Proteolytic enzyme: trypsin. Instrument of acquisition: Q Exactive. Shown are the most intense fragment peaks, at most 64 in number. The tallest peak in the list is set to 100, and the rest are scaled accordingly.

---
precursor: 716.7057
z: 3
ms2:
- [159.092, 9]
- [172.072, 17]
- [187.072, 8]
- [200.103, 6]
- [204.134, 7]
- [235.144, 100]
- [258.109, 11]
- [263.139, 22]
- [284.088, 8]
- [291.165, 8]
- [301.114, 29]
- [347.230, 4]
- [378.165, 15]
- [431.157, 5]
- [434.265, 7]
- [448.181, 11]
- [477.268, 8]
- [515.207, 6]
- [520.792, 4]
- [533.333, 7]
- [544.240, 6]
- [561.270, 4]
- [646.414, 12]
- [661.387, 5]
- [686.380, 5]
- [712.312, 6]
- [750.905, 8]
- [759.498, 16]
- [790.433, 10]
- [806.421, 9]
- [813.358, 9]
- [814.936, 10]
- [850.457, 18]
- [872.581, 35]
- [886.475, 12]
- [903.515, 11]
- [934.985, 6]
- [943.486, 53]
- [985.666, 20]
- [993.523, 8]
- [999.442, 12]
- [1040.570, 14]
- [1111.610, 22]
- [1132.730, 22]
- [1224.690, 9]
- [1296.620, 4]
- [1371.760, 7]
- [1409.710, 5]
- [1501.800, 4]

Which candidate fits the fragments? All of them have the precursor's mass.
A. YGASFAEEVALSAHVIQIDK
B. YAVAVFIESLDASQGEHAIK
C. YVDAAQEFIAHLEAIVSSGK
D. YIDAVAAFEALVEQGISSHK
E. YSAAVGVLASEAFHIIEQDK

Candidate C: YVDAAQEFIAHLEAIVSSGK. Count the b and y ions that match: 1 for A, 0 for B, 18 for C, 0 for D and 0 for E.

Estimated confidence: 99%
Peaks accounted for: 187.072 internal DA, 200.103 internal AQ, 204.134 y2+, 235.144 a2+, 258.109 internal QE, 263.139 b2+, 291.165 y3+, 378.165 b3+, 477.268 y5+, 520.792 y10++, 661.387 y7+, 686.380 y13++, 750.905 y14++, 790.433 y8+, 806.421 y15-NH3++, 814.936 y15++, 850.457 y16++, 903.515 y9+, 943.486 y18++, 1040.570 y10+, 1111.610 y11+, 1224.690 y12+, 1371.760 y13+